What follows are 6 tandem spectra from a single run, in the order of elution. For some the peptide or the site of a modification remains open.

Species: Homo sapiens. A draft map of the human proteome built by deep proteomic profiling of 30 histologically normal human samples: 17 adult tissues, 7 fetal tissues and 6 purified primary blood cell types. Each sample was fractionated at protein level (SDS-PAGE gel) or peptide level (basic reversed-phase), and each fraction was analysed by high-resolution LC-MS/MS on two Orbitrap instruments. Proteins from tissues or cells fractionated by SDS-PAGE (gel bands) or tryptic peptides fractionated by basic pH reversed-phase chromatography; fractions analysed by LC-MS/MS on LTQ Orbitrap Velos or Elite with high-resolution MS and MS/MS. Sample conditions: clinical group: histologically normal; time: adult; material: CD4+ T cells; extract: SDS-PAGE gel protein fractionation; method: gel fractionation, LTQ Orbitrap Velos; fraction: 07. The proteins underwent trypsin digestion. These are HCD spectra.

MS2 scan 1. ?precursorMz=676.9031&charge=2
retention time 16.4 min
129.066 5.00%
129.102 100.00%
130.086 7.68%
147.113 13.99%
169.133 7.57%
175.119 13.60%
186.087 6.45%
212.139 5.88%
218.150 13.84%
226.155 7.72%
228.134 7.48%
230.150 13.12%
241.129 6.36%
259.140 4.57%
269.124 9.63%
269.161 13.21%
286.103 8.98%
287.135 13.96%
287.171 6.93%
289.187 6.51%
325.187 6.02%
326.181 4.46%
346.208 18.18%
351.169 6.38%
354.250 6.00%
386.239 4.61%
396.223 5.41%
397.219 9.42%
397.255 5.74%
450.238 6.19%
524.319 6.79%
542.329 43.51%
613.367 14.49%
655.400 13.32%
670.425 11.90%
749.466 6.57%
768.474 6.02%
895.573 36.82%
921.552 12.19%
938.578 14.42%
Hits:
1. AGGTKPK[Carbamyl]KPVGAAK (medium)
2. [Carbamyl]-AGGTKPKKPVGAAK (very low)
3. AGGTK[Carbamyl]PKKPVGAAK (very low)
Ions assigned for the first candidate:
* 129.066 = b2
* 129.102 = y1-18
* 130.086 = y1-17
* 147.113 = y1
* 186.087 = b3
* 218.150 = y2
* 228.134 = int VGA
* 259.140 = a4
* 269.124 = b4-18
* 269.161 = int GTK-18
* 287.135 = b4
* 287.171 = int GTK
* 289.187 = y3
* 325.187 = int PVGA
* 346.208 = y4
* 396.223 = int PVGAA
* 397.219 = b5-18
* 397.255 = int KPK[Carbamyl]
* 542.329 = y6
* 670.425 = y7
* 921.552 = y9-17
* 938.578 = y9

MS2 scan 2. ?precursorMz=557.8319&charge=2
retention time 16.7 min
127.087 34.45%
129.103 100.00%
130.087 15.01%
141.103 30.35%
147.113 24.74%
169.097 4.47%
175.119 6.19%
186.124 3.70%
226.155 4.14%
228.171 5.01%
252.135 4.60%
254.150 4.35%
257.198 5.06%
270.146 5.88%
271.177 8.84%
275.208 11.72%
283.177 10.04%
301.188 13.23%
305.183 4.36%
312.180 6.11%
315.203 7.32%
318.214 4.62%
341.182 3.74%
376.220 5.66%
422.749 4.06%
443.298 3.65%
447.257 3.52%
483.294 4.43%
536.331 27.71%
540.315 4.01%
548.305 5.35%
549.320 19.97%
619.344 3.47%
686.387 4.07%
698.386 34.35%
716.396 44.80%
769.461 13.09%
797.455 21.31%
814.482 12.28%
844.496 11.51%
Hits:
1. [Carbamyl]-VKKPATAAGTK (high)
Modifications: carbamylation on the N-terminus; Molecular formula: C48H87N15O15; Precursor error: -1.2 ppm; Explained intensity: 56%; Order not shown by the fragments: V1-K2, G9-T10
Ions assigned:
* 129.103 = y1-18
* 130.087 = y1-17
* 147.113 = y1
* 252.135 = int PAT-18
* 254.150 = b2-17
* 270.146 = int PAT
* 271.177 = b2
* 305.183 = y3
* 341.182 = int PATA
* 376.220 = y4
* 422.749 = y9(2+)
* 447.257 = y5
* 548.305 = y6
* 549.320 = p-17(2+)
* 619.344 = y7
* 698.386 = y8-18
* 716.396 = y8
* 844.496 = y9

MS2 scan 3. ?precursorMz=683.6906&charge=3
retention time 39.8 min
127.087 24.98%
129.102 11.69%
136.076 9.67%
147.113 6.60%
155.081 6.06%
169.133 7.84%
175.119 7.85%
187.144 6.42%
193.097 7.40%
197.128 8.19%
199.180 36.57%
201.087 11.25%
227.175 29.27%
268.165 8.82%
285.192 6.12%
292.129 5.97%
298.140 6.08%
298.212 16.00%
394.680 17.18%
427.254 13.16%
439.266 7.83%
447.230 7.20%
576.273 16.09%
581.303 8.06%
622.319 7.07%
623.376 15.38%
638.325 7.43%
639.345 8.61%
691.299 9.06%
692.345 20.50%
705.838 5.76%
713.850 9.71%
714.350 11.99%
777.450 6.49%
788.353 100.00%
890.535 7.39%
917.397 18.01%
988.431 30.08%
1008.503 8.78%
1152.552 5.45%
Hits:
1. LLAEPVPGIK[Carbamyl]AEPDESNAR (high)
Modifications: carbamylation on K10; Molecular formula: C88H145N25O31; Precursor error: -1.9 ppm; Explained intensity: 80%; Order not shown by the fragments: P5-V6, P7-G8, S16-A18
Ions assigned:
* 127.087 = int PG-28
* 155.081 = int PG
* 169.133 = int PV-28
* 175.119 = y1
* 197.128 = int PV
* 199.180 = a2
* 201.087 = int AE
* 227.175 = b2
* 268.165 = int PGI
* 285.192 = int IK[Carbamyl]
* 298.140 = int AEP
* 298.212 = b3
* 394.680 = y7(2+)
* 427.254 = b4
* 439.266 = int PGIK[Carbamyl]
* 447.230 = y4
* 576.273 = y5
* 623.376 = b6
* 639.345 = int PGIK[Carbamyl]AE
* 691.299 = y6
* 713.850 = y13(2+)
* 714.350 = y13(2+) M+1
* 777.450 = b8
* 788.353 = y7
* 890.535 = b9
* 917.397 = y8
* 988.431 = y9

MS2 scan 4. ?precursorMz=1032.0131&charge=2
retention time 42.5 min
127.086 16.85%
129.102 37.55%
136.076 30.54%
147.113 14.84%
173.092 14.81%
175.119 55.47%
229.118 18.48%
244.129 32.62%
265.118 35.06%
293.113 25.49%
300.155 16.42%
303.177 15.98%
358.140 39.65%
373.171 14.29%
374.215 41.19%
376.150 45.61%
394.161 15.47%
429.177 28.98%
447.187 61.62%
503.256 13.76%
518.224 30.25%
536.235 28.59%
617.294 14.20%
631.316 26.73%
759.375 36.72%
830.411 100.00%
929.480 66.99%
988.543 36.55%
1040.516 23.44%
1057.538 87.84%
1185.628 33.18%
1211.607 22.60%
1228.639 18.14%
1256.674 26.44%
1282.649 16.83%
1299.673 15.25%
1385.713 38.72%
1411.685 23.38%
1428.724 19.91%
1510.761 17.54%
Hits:
1. EYTAAVEAK[Carbamyl]QVAQQEAQR (high)
Modifications: carbamylation on K9; Molecular formula: C86H139N27O32; Precursor error: +1.8 ppm; Explained intensity: 77%; Order not shown by the fragments: E1-Y2
Ions assigned:
* 136.076 = immonium Y
* 173.092 = int TA
* 175.119 = y1
* 229.118 = int VE
* 244.129 = int TAA
* 265.118 = a2
* 293.113 = b2
* 300.155 = int AVE
* 303.177 = y2
* 374.215 = y3
* 376.150 = b3-18
* 394.161 = b3
* 447.187 = b4-18
* 503.256 = y4
* 518.224 = b5-18
* 536.235 = b5
* 617.294 = b6-18
* 631.316 = y5
* 759.375 = y6
* 830.411 = y7
* 929.480 = y8
* 1040.516 = y9-17
* 1057.538 = y9
* 1211.607 = y10-17
* 1228.639 = y10
* 1282.649 = y11-17
* 1299.673 = y11
* 1411.685 = y12-17
* 1428.724 = y12
* 1510.761 = y13-17

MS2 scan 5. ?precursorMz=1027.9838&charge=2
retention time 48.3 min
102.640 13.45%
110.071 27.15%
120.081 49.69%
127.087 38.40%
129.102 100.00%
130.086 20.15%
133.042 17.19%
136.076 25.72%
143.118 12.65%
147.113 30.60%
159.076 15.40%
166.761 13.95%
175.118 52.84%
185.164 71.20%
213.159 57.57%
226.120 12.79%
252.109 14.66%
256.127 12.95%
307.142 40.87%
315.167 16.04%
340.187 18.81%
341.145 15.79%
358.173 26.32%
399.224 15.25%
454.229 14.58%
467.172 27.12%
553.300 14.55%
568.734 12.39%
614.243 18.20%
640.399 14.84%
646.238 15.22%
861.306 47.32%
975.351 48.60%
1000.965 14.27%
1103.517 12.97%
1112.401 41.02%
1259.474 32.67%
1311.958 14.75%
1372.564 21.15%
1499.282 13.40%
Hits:
1. LVADK[Carbamyl]LIFHNSC[Carbamidomethyl]FC[Carbamidomethyl]C[Carbamidomethyl]K (fairly high)
2. [Carbamyl]-LVADKLIFHNSC[Carbamidomethyl]FC[Carbamidomethyl]C[Carbamidomethyl]K (very low)
Modifications: carbamylation on K5, carbamidomethylation on C12, carbamidomethylation on C14 and carbamidomethylation on C15; Molecular formula: C89H139N25O25S3; Precursor error: -0.3 ppm; Explained intensity: 67%; Order not shown by the fragments: L1-V2, A3-D4, K5-L6, S11-C12
Ions assigned for the first candidate:
* 110.071 = immonium H
* 120.081 = immonium F
* 129.102 = y1-18
* 130.086 = y1-17
* 133.042 = immonium C(cam)
* 147.113 = y1
* 185.164 = a2
* 213.159 = b2
* 252.109 = int HN
* 307.142 = y2
* 358.173 = int ADK[Carbamyl]
* 399.224 = b4
* 467.172 = y3
* 553.300 = b5-17
* 614.243 = y4
* 861.306 = y6
* 975.351 = y7
* 1112.401 = y8
* 1259.474 = y9
* 1372.564 = y10

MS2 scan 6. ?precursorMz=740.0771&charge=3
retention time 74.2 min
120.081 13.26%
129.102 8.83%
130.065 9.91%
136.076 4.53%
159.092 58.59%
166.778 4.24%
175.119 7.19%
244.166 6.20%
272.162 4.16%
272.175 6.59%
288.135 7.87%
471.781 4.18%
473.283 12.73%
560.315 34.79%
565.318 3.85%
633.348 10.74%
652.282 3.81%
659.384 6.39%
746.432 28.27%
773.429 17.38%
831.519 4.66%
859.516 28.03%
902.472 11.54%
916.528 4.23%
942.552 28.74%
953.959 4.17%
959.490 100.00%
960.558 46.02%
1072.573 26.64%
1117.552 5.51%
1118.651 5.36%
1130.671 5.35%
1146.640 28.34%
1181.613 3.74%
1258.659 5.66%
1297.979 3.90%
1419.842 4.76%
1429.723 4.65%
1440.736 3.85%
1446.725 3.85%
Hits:
1. [Carbamyl]-RSKFALITWIGENVSGLQR (fairly high)
Modifications: carbamylation on the N-terminus; Molecular formula: C99H160N30O28; Precursor error: +3.4 ppm; Explained intensity: 84%; Order not shown by the fragments: R1-A5, G16-Q18
Ions assigned:
* 120.081 = immonium F
* 159.092 = immonium W
* 175.119 = y1
* 288.135 = int TW
* 471.781 = b8-18(2+)
* 473.283 = y4
* 560.315 = y5
* 565.318 = b9-17(2+)
* 633.348 = b5
* 659.384 = y6
* 746.432 = b6
* 773.429 = y7
* 831.519 = a7
* 859.516 = b7
* 902.472 = y8
* 942.552 = b8-18
* 959.490 = y9
* 960.558 = b8
* 1072.573 = y10
* 1118.651 = a9
* 1146.640 = b9
* 1258.659 = y11